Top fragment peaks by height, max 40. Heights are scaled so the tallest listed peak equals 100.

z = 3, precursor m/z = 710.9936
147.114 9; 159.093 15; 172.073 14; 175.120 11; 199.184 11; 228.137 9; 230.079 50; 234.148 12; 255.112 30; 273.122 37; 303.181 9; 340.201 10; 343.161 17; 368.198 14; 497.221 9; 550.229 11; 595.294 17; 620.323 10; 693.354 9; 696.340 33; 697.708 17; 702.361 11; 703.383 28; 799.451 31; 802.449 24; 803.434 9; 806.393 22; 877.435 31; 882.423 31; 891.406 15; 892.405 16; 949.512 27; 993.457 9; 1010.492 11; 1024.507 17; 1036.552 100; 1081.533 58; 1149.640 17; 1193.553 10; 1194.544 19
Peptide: INDVEDSYGQQWTYEQR, 0.90
PTMs: none
Molecular formula: C92H131N25O34
Cleavages seen: 8 of 16
Precursor neutral mass: 2129.959 Da
Specificity: one end was not made by the enzyme
Peak labels: 159.093 (Imm-W), 175.120 (y1), 228.137 (b2), 303.181 (y2), 343.161 (b3), 595.294 (y4), 696.340 (y5), 882.423 (y6), 993.457 (y7-17), 1010.492 (y7)

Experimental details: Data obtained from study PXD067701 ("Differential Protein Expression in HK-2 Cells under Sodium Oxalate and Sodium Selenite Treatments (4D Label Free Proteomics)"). Sampled organism(s): Homo sapiens. The sample: strain: HK-2; material: cells. The proteins had been digested by trypsin. Instrument: Q Exactive (fragmentation by HCD).